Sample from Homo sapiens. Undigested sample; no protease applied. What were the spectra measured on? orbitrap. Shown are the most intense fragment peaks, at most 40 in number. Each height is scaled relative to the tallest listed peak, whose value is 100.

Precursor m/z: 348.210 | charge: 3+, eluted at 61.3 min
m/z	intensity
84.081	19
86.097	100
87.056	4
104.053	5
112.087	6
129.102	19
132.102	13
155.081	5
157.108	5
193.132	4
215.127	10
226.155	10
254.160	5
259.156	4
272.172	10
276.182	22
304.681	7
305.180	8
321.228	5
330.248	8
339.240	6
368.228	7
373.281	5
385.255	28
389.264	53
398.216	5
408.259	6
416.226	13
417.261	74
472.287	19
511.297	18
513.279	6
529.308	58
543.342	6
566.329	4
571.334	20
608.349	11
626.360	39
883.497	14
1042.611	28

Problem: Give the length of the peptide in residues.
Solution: It has 9 residues.

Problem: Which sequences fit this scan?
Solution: RFLPGSPRL, almost certain

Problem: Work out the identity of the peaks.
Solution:
86.10 → L/I immonium
112.09 → R-NH3 immonium
132.10 → y1
155.08 → internal-PG
193.13 → y3 2+
254.16 → internal-PR
276.18 → a2
304.68 → y6-H2O 2+
368.23 → y3-NH3
385.26 → y3
389.26 → a3
398.22 → internal-GSPR
417.26 → b3
472.29 → y4
511.30 → y5-H2O
529.31 → y5
543.34 → a5
571.33 → b5
608.35 → y6-H2O
626.36 → y6
1042.61 → p

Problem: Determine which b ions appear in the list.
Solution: b3 and b5.